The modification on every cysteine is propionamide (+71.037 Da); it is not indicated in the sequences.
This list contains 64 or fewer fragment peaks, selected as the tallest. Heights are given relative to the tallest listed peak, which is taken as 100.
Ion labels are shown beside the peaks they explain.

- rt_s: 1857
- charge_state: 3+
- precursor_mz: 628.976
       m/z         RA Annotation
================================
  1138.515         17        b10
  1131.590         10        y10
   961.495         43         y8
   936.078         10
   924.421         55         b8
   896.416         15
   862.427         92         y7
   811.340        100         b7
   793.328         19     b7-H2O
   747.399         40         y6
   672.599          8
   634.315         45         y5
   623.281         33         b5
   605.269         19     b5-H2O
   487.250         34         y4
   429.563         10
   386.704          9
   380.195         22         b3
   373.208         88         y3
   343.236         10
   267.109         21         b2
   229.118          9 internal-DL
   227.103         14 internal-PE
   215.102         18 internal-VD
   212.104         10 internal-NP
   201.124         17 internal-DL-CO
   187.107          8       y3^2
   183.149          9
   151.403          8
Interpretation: EHLQDMGLVDLFNPEK
Posterior probability: 0.99
Monoisotopic mass: 1883.9087 Da | Backbone bonds with an ion: 11 of 15 | Precursor neutral mass: 1883.906 Da | Order taken from the database: E1-H2, Q4-D5, P14-K16

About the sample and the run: Protease for the digest: trypsin. Tandem mass spectra were obtained on Orbitrap Exploris 240 by means of HCD fragmentation.